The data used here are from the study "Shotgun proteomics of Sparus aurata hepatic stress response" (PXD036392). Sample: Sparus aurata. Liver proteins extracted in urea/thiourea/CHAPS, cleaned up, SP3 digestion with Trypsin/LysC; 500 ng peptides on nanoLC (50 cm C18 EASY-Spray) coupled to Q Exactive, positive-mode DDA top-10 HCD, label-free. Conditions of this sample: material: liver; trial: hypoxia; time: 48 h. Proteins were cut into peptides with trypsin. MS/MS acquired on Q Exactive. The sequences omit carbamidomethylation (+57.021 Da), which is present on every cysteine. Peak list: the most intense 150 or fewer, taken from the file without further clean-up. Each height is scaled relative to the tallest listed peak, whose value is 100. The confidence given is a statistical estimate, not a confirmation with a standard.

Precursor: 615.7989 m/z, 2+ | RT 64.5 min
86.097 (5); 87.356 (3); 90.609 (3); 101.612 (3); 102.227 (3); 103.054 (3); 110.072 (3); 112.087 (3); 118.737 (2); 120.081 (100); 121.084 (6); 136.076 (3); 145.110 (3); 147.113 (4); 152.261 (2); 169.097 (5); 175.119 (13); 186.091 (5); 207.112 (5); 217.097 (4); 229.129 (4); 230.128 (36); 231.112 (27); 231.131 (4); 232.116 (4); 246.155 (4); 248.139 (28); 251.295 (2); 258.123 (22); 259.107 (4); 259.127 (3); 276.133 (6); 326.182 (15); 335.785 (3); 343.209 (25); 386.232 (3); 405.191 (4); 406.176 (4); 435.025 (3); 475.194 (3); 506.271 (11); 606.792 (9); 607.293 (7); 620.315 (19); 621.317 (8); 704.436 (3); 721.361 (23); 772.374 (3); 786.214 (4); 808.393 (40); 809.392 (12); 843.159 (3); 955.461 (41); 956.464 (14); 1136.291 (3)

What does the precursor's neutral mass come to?
1229.583 Da. Working: subtract the proton mass 1.00728 from the m/z, then multiply by 2.

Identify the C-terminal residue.
Arginine (R).

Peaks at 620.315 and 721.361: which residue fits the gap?
Difference 101.046, in line with threonine (T) (residue mass 101.048).

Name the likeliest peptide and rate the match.
  QFFSTNYPAR, confident

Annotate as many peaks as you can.
- 175.119: y(1) +R
- 246.155: y(2) +A
- 343.209: y(3) +P
- 506.271: y(4) +Y
- 620.315: y(5) +N
- 721.361: y(6) +T
- 808.393: y(7) +S
- 955.461: y(8) +F
- 276.133: b(2) +QF
- 229.129: y(2)-NH3
- 326.182: y(3)-NH3
- 258.123: b(2)-H2O
- 259.107: b(2)-NH3
- 405.191: b(3)-H2O
- 406.176: b(3)-NH3
- 248.139: a(2)
- 606.792: precursor-H2O 2+
- 169.097: int PA
- 112.087: Imm-R-NH3
- 120.081: Imm-F
- 136.076: Imm-Y
- 121.084: Imm-F isotope
- 259.127: b(2)-H2O isotope
- 607.293: precursor-H2O 2+ isotope
- 621.317: y(5) isotope
- 809.392: y(7) isotope
- 956.464: y(8) isotope